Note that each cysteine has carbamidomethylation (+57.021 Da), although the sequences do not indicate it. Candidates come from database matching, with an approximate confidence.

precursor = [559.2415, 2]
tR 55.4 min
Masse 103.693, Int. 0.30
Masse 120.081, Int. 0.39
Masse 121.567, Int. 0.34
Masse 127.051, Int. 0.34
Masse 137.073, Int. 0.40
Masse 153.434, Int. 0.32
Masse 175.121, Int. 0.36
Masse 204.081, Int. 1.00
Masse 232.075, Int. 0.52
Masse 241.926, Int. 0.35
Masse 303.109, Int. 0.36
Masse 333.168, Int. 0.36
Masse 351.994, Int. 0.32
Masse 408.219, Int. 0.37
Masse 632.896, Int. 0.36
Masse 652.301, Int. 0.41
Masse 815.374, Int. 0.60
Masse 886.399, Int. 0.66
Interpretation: CAAYYDAGAR (0.90)
Modifications: only the fixed ones; Chemical formula: C47H68N14O16S; Error: +2.3 ppm; Intensity explained: 50%; Cleavages seen: 4 of 9; Source protein: Fructose-bisphosphate aldolase (LOC112286803, A9SKS8); Residues: 130-139; Species: Physcomitrium patens; Order not shown by the fragments: C1-A2, Y5-A9
Peak identities: 175.121 (y1), 652.301 (y6), 815.374 (y7), 886.399 (y8), 232.075 (b2), 303.109 (b3), 204.081 (a2)

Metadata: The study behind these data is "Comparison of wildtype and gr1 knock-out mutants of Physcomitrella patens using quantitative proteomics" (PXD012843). Origin (species): Physcomitrium patens. Sample details: material: protonema; treatment: low light; mixed genotypes: wild type background (plastid roGFP2 sensor line) and gr1 knockout. Peptides were produced with trypsin as the protease. The instrument was Q Exactive, and the fragmentation method was HCD.